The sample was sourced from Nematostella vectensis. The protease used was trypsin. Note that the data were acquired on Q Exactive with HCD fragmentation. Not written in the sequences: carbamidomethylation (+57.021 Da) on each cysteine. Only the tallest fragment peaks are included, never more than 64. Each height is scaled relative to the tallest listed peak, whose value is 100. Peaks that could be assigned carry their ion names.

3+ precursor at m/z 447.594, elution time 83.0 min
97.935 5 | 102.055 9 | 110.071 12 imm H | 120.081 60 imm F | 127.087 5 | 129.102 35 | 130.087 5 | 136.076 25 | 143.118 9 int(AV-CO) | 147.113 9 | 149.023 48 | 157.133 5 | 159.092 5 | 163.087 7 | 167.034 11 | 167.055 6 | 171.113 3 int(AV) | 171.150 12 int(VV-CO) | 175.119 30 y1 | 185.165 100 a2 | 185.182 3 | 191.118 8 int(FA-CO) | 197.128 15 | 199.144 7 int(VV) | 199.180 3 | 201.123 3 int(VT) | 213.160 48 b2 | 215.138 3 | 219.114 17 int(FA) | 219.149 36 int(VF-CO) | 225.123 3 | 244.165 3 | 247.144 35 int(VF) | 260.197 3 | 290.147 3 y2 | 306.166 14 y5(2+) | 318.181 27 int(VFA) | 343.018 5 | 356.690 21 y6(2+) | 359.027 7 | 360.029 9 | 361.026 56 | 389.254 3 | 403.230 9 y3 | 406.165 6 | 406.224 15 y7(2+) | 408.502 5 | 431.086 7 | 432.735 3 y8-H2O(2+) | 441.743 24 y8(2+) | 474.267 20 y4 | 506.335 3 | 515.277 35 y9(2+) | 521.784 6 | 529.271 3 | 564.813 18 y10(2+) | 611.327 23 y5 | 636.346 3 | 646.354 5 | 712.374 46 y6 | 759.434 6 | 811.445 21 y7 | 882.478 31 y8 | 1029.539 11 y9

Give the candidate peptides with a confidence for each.
  IVVFAVTHALDR, 0.99

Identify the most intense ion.
Peak m/z 185.165 -> a2: the first 2 residues (IV), charge 1+, minus CO.

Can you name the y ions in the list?
y1, y2, y3, y4, y5, y6, y7, y8, y9 and y10.

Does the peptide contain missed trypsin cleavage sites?
No.